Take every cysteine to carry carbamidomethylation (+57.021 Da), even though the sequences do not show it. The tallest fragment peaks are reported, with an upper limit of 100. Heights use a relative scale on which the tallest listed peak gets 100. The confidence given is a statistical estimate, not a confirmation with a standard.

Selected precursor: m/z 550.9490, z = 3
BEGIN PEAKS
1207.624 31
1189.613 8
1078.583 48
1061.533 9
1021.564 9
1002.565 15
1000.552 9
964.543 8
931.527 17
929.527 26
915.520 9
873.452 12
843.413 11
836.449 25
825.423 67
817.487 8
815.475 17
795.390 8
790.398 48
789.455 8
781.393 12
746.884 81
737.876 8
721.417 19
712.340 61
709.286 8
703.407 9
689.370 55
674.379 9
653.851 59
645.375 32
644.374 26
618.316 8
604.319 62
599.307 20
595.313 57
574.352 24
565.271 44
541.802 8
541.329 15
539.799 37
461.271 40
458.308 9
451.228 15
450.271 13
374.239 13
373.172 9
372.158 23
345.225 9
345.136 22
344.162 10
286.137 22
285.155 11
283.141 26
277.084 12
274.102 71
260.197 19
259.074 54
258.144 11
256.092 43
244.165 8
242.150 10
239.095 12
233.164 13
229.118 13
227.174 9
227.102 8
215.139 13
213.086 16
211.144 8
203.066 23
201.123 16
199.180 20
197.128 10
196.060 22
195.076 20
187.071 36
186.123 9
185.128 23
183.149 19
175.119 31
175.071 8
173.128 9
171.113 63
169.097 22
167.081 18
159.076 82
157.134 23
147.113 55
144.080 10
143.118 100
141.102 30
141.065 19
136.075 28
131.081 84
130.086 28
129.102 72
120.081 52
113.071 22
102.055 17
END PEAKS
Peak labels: 147.113 y1 +K, 260.197 y2 +L, 374.239 y3 +N, 461.271 y4 +S, 574.352 y5 +L, 721.417 y6 +F, 836.449 y7 +D, 964.543 y8 +K, 1021.564 y9 +G, 1078.583 y10 +G, 539.799 y10++, 1207.624 y11 +E, 604.319 y11++, 653.851 y12++ +V, 689.370 y13++ +A, 746.884 y14++ +D, 790.398 y15++ +S, 159.076 b2 +AS, 274.102 b3 +D, 345.136 b4 +A, 129.102 y1-H2O, 130.086 y1-NH3, 703.407 y6-H2O, 1189.613 y11-H2O, 595.313 y11-H2O++, 737.876 y14-H2O++, 781.393 y15-H2O++, 141.065 b2-H2O, 256.092 b3-H2O, 131.081 a2, 143.118 int. AV-CO, 171.113 int. AV, 173.128 int. LS-CO, 175.071 int. SD-CO, 186.123 int. GK, 187.071 int. DA, 201.123 int. LS, 203.066 int. SD, 229.118 int. VE, 286.137 int. DAV, 373.172 int. SDAV, 102.055 immonium E, 120.081 immonium F
Putative peptide: ASDAVEGGKDFLSNLK
Conf.: 99%
Chemical formula: C71H115N19O26; Calculated mass: 1649.8261 Da; Intensity explained: 60%; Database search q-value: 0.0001; Precursor neutral mass: 1649.825 Da

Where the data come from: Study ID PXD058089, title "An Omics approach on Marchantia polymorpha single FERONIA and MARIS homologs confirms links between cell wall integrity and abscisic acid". This one is from Marchantia polymorpha. Sample conditions: run type: fraction series; material: thallus with rhizoids; pooled conditions: Tak-1, Tak-2, Mpfer-1, Mpmri-1; extract: strong cation exchange fractionation; fraction: SCX fraction 6. Proteolytic enzyme: trypsin. Which instrument and fragmentation? Q Exactive Plus and HCD.